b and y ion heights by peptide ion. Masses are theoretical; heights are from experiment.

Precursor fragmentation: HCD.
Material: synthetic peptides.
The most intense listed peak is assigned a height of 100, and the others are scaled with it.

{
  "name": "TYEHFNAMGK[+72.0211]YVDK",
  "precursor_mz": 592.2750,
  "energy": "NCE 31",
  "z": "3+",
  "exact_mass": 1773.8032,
  "peaks": [[147.113, 57, "y1+"], [262.140, 56, "y2+"], [265.118, 20, "b2+"], [266.114, 1, "b4++"], [361.208, 37, "y3+"], [362.697, 14, "y5++"], [394.161, 11, "b3+"], [396.669, 25, "b6++"], [432.188, 11, "b7++"], [456.728, 13, "y7++"], [492.247, 2, "y8++"], [524.271, 57, "y4+"], [526.219, 5, "b9++"], [531.220, 19, "b4+"], [626.277, 4, "b10++"], [678.288, 9, "b5+"], [691.332, 16, "y11++"], [755.853, 6, "y12++"], [757.343, 1, "b12++"], [781.409, 100, "y6+"], [792.331, 41, "b6+"], [837.385, 10, "y13++"], [863.368, 71, "b7+"], [912.450, 31, "y7+"], [983.487, 4, "y8+"], [994.409, 8, "b8+"], [1051.430, 7, "b9+"], [1097.530, 3, "y9+"], [1244.598, 5, "y10+"], [1251.546, 6, "b10+"]]
}

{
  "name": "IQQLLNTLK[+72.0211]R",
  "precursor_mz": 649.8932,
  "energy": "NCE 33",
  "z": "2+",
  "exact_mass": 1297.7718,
  "peaks": [[175.119, 49, "y1+"], [242.150, 50, "b2+"], [370.208, 30, "b3+"], [375.235, 12, "y2+"], [488.319, 9, "y3+"], [589.367, 14, "y4+"], [703.410, 48, "y5+"], [816.494, 57, "y6+"], [929.578, 62, "y7+"], [1057.636, 100, "y8+"]]
}

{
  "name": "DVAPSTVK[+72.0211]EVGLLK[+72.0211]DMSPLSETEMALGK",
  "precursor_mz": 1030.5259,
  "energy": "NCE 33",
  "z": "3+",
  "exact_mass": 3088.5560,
  "peaks": [[147.113, 20, "y1+"], [204.134, 50, "y2+"], [215.103, 56, "b2+"], [286.140, 29, "b3+"], [317.218, 33, "y3+"], [383.193, 6, "b4+"], [388.255, 31, "y4+"], [519.296, 29, "y5+"], [588.302, 15, "y11++"], [648.339, 13, "y6+"], [670.341, 9, "b7+"], [749.386, 21, "y7+"], [870.457, 25, "b8+"], [878.429, 11, "y8+"], [965.461, 50, "y9+"], [999.499, 16, "b9+"], [1098.568, 8, "b10+"], [1155.589, 19, "b11+"], [1175.598, 100, "y11+"], [1262.630, 41, "y12+"], [1268.673, 11, "b12+"], [1393.670, 20, "y13+"], [1508.697, 31, "y14+"]]
}

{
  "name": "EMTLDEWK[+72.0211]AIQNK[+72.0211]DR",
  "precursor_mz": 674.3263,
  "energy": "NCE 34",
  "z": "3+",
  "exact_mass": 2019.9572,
  "peaks": [[175.119, 57, "y1+"], [261.090, 10, "b2+"], [290.146, 13, "y2+"], [362.138, 6, "b3+"], [490.262, 13, "y3+"], [590.249, 3, "b5+"], [604.305, 52, "y4+"], [719.292, 7, "b6+"], [732.363, 86, "y5+"], [845.448, 62, "y6+"], [905.371, 7, "b7+"], [916.485, 100, "y7+"], [1116.601, 19, "y8+"], [1302.680, 4, "y9+"]]
}

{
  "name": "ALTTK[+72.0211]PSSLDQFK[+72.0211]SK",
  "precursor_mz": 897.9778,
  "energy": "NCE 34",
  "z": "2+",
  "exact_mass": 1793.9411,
  "peaks": [[147.113, 8, "y1+"], [185.128, 15, "b2+"], [234.145, 5, "y2+"], [286.176, 8, "b3+"], [386.216, 2, "b7++"], [387.224, 2, "b4+"], [434.261, 10, "y3+"], [581.329, 11, "y4+"], [587.340, 2, "b5+"], [604.812, 4, "y10++"], [704.870, 4, "y11++"], [709.388, 12, "y5+"], [824.415, 8, "y6+"], [937.499, 3, "y7+"], [1024.531, 6, "y8+"], [1111.563, 9, "y9+"], [1208.616, 100, "y10+"], [1408.732, 6, "y11+"], [1509.780, 2, "y12+"]]
}

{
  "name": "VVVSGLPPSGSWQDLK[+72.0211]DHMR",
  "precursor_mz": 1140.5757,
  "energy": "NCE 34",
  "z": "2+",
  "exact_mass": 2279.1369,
  "peaks": [[175.119, 9, "y1+"], [199.144, 17, "b2+"], [298.213, 5, "b3+"], [306.159, 3, "y2+"], [385.245, 1, "b4+"], [442.266, 7, "b5+"], [443.218, 40, "y3+"], [555.350, 3, "b6+"], [558.245, 6, "y4+"], [652.403, 1, "b7+"], [694.325, 1, "y10++"], [722.836, 2, "y11++"], [758.361, 5, "y5+"], [766.352, 3, "y12++"], [814.878, 18, "y13++"], [863.404, 100, "y14++"], [871.445, 23, "y6+"], [986.472, 10, "y7+"], [991.973, 1, "y17++"], [1114.531, 7, "y8+"], [1300.610, 6, "y9+"], [1387.642, 4, "y10+"], [1444.664, 7, "y11+"], [1531.696, 9, "y12+"], [1628.749, 18, "y13+"], [1725.801, 57, "y14+"], [1838.885, 1, "y15+"], [1895.907, 1, "y16+"], [1982.939, 2, "y17+"]]
}